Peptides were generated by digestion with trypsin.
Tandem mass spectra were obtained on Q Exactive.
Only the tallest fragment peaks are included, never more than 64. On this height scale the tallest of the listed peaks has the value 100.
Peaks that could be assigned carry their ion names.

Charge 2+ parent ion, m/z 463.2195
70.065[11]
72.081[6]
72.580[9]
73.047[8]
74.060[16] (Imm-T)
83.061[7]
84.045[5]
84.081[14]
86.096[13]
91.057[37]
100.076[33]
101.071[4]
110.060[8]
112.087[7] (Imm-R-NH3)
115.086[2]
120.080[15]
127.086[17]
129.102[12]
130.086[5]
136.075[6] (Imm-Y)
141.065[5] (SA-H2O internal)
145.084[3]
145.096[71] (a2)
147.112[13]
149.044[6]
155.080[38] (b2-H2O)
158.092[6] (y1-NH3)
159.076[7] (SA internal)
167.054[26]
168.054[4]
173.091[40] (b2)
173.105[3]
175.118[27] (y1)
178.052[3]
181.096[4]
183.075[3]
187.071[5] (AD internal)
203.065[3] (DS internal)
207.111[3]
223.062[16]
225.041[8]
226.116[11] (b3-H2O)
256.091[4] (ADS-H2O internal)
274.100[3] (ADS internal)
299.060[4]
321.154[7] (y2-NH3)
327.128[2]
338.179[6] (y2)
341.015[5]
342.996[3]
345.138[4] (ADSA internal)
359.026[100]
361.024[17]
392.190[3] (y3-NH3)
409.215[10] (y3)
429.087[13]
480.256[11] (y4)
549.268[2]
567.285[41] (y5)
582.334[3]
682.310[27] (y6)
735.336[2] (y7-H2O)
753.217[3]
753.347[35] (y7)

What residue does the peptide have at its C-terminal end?
Arginine, written R.

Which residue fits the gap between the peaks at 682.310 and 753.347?
The two peaks differ by 71.037; this matches alanine (A), residue mass 71.037.

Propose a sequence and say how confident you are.
ATADSAAYR (confidence 99%)

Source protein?
Phosphate-starvation-inducible E (NITMOv2_0182, A0A0K2G7N3), residues 2 to 10.

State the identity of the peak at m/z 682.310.
The ion y6 accounts for m/z 682.310: the last 6 residues (DSAAYR), charge 1+.

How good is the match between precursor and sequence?
m/z calculated: 463.2223. Resulting error: -6.1 ppm.